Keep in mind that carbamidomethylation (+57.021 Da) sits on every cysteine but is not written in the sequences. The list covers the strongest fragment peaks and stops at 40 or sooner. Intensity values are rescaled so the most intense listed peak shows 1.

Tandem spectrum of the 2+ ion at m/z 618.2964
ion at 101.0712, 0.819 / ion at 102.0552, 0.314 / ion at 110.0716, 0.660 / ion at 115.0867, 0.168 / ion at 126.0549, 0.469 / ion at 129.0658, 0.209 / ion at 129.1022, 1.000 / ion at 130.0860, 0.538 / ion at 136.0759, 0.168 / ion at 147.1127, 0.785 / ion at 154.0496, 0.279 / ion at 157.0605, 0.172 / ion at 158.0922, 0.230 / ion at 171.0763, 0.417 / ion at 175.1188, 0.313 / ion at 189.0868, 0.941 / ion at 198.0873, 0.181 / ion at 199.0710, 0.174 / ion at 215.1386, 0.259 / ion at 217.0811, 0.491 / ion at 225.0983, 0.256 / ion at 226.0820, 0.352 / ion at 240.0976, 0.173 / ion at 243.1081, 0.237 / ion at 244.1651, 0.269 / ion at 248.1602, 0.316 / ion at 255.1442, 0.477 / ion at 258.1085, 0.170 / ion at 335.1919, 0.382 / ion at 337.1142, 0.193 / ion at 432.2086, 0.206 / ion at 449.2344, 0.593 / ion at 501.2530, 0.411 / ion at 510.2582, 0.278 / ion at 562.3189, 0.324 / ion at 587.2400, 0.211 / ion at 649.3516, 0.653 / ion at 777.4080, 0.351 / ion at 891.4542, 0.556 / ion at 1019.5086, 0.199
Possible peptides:
#1 SEQNQSLNSTK	secure, 99%
Formula: C48H82N16O22 | Precursor mass error: -0.6 ppm | Bonds covered: 9 of 10 | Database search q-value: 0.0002 | Observed mass: 1234.578 Da
Matched peaks: immonium Q at 101.07, immonium E at 102.06, y1-H2O at 129.10, y1-NH3 at 130.09, y1 at 147.11, a2 at 189.09, b2-H2O at 199.07, b2 at 217.08, internal EQ-H2O at 240.10, internal QN at 243.11, y2 at 248.16, internal EQ at 258.11, y3 at 335.19, y4-NH3 at 432.21, y4 at 449.23, y9-H2O++ at 501.25, y9++ at 510.26, y5 at 562.32, b5 at 587.24, y6 at 649.35, y7 at 777.41, y8 at 891.45, y9 at 1019.51

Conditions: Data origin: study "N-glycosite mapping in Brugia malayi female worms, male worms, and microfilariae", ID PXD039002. Source organism: Brugia malayi. Conditions of this sample: material: microfilariae; time: microfilariae; treatment: PNGase F deglycosylation in 18O water; extract: total tryptic peptides (no enrichment). Enzymatic digestion was performed using trypsin. Run on Q Exactive, fragmented with HCD.